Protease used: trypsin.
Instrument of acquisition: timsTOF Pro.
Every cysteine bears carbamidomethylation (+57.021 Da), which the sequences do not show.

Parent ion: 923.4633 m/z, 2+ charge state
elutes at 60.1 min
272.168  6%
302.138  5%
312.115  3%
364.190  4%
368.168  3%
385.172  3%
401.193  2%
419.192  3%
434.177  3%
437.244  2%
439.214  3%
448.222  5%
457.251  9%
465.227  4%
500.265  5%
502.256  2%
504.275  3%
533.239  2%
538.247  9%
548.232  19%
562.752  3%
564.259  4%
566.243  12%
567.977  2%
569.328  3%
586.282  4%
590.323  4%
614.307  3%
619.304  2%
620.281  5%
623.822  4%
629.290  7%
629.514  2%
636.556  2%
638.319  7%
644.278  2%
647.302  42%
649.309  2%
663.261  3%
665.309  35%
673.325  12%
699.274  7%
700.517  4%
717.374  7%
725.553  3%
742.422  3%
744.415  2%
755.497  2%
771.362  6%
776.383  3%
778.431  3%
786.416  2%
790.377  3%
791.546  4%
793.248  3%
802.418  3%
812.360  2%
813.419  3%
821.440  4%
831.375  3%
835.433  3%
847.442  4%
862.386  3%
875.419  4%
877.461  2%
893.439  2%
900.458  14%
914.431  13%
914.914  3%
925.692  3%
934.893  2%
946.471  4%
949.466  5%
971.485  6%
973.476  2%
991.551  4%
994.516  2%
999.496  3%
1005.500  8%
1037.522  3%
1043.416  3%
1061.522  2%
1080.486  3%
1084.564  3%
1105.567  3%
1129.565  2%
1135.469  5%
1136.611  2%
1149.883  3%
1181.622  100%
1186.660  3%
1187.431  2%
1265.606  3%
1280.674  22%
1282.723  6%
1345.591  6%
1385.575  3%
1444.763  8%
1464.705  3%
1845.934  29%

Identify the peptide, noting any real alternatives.
TAETYVPLANLSEGQPR (prob. 99%)

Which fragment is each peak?
272.168 is y2 | 302.138 is b3 | 385.172 is b4-H2O | 457.251 is y4 | 538.247 is a5 | 548.232 is b5-H2O | 566.243 is b5 | 647.302 is b6-H2O | 665.309 is b6 | 673.325 is y6 | 786.416 is y7 | 900.458 is y8 | 946.471 is b9 | 971.485 is y9 | 1084.564 is y10 | 1181.622 is y11 | 1280.674 is y12 | 1845.934 is prec

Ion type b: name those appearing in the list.
b3, b5, b6 and b9.

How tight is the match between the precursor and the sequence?
Calculation gives m/z 923.4707, hence an error of -8.0 ppm.

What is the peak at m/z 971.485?
m/z 971.485 corresponds to y9, i.e. the last 9 residues (ANLSEGQPR), charge 1+.

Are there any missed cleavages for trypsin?
No.